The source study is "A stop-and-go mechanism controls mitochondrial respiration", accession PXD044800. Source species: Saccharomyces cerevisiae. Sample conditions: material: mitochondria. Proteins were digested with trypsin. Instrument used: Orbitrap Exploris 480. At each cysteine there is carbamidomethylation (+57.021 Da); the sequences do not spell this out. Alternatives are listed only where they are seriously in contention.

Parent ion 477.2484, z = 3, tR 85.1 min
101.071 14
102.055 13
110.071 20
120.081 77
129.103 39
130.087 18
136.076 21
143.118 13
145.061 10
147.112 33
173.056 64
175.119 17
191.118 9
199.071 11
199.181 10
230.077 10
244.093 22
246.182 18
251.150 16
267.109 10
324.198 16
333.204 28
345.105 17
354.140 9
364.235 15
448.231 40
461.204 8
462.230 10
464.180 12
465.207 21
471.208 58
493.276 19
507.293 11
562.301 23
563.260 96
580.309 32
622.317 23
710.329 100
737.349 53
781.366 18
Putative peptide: LLHESIDDNFVK (confident)
Calculated mass: 1428.7249 Da
Mass error: -1.1 ppm
Protein's organism: Saccharomyces cerevisiae
Measured neutral mass: 1428.723 Da
Labelled peaks:
101.071 14 unassigned
102.055 13 Imm-E
110.071 20 Imm-H
120.081 77 Imm-F
129.103 39 y1-H2O
130.087 18 y1-NH3
136.076 21 unassigned
143.118 13 unassigned
145.061 10 unassigned
147.112 33 y1
173.056 64 unassigned
175.119 17 unassigned
191.118 9 unassigned
199.071 11 unassigned
199.181 10 a2
230.077 10 unassigned
244.093 22 unassigned
246.182 18 y2
251.150 16 unassigned
267.109 10 unassigned
324.198 16 unassigned
333.204 28 unassigned
345.105 17 internal DDN
354.140 9 internal HES
364.235 15 b3
448.231 40 unassigned
461.204 8 unassigned
462.230 10 b8++
464.180 12 unassigned
465.207 21 unassigned
471.208 58 unassigned
493.276 19 b4
507.293 11 y4
562.301 23 b5-H2O
563.260 96 unassigned
580.309 32 b5
622.317 23 y5
710.329 100 unassigned
737.349 53 y6
781.366 18 unassigned